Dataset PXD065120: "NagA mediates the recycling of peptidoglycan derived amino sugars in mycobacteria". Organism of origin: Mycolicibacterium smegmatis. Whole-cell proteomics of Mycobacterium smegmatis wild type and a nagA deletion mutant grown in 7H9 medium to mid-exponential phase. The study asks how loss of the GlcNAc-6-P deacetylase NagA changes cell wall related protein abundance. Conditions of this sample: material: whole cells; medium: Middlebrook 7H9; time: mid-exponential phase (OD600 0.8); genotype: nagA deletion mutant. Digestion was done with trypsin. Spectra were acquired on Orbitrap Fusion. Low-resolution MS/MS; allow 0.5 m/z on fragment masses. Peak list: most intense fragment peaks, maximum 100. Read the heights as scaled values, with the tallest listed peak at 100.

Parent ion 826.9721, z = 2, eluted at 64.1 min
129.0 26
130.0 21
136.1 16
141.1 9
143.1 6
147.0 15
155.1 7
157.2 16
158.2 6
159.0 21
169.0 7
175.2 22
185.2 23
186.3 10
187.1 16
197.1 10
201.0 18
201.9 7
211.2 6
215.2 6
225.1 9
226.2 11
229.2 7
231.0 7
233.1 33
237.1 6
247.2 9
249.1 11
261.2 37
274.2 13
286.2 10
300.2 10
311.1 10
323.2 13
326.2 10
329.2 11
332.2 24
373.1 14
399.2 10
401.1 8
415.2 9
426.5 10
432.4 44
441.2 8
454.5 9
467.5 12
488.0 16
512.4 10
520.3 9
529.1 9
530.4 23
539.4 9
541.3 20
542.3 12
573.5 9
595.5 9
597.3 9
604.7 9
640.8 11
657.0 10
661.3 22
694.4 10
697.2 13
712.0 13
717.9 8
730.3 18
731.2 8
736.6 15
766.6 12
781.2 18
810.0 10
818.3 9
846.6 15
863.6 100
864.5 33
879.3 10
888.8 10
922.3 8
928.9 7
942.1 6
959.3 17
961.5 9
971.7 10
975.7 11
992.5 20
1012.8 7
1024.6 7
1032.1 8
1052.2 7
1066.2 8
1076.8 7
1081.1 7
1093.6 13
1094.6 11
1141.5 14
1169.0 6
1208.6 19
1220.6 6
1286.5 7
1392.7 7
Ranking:
1. LFALDTEPPKPGLVR (99%)
Mods: none
Matched intensity: 31%
Cleavages seen: 10 of 14
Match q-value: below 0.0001
Source protein: Allophanate hydrolase (atzF, A0QUF4)
Taxon: Mycolicibacterium smegmatis
Measured neutral mass: 1651.930 Da
Order not fixed by the main ion series: L1-F2, P9-K10, P11-L13
Interpreted peaks: y1 (175.2) | a2 (233.1) | b2 (261.2) | y2 (274.2) | b3 (332.2) | y8++ (432.4) | y5 (541.3) | b6 (661.3) | y7 (766.6) | y8 (863.6) | y8 iso1 (864.5) | y9 (992.5) | y10 (1093.6) | y11 (1208.6) | y13 (1392.7)